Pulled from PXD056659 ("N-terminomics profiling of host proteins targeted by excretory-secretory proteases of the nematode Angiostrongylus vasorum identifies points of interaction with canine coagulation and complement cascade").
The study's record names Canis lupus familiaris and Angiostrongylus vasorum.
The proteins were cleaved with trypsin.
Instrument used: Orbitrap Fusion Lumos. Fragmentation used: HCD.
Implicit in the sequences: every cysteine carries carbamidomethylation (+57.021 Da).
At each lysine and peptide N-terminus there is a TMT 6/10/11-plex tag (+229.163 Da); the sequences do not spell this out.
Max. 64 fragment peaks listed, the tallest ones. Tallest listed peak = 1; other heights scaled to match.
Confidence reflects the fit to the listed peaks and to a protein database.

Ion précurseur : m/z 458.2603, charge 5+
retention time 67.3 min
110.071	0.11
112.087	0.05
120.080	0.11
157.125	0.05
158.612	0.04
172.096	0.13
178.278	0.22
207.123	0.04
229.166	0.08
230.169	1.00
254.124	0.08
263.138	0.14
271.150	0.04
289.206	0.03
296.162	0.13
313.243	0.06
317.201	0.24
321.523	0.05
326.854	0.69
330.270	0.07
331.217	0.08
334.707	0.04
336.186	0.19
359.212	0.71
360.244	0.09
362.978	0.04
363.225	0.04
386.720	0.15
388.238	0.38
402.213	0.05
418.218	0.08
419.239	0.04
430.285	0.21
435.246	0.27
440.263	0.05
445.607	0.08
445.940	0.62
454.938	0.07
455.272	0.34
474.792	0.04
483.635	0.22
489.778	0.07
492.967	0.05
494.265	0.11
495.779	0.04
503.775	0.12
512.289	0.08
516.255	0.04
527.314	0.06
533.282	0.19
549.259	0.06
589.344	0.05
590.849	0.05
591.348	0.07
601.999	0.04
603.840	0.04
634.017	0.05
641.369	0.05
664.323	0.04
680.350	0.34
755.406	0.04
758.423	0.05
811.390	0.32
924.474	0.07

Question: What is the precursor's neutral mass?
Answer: It is 2286.265 Da, since (m/z − 1.00728) × 5 gives that value.

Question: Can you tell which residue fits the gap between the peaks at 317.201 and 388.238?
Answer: The interval measures 71.037 and matches alanine (A), residue mass 71.037.

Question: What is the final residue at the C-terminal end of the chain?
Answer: F = phenylalanine.

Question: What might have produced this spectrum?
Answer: SAPMRPHKIMFNRPF 0.99

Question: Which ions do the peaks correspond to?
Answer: 230.169 (tag ion), 388.238 (b2), 680.350 (y5), 455.272 (b8+++), 811.390 (y6), 435.246 (b6++), 317.201 (b1), 336.186 (b7+++), 533.282 (y4), 386.720 (b5++), 263.138 (y2), 503.775 (b7++), 120.080 (immonium F), 110.071 (immonium H), 360.244 (a2), 418.218 (int FNR), 924.474 (y7), 549.259 (int MFNR), 492.967 (b9+++), 641.369 (y8++), 758.423 (y10++), 634.017 (y13+++), 402.213 (y3-NH3), 112.087 (immonium R-NH3), 755.406 (b5-NH3), 419.239 (y3), 516.255 (y4-NH3), 289.206 (a1)

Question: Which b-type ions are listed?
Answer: b1, b2, b5, b6, b7, b8 and b9.

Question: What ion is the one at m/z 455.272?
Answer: It is b8+++ at m/z 455.272: the first 8 residues (SAPMRPHK), charge 3+.